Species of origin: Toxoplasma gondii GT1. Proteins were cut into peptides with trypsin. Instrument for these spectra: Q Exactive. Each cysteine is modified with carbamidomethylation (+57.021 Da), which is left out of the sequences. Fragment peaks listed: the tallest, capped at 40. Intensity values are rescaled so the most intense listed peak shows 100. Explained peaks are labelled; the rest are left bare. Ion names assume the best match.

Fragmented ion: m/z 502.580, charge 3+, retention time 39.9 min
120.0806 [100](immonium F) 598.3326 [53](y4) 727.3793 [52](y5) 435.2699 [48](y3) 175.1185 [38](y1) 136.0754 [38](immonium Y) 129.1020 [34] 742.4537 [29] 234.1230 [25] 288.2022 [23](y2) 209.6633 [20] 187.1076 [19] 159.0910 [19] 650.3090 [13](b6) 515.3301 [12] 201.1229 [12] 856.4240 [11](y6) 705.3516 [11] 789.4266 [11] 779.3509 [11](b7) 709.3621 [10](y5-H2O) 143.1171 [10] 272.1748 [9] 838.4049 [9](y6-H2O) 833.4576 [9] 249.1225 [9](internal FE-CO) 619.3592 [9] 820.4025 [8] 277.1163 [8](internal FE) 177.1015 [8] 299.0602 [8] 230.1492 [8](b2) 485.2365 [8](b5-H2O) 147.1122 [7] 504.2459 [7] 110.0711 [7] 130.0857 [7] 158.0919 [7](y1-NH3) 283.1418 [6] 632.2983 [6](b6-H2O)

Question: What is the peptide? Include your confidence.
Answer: TKGTDFEEYFLR
Confidence: firm, 99%

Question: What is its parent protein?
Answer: RNA helicase (TGGT1_313010, S7W8B2), residues 99 to 110.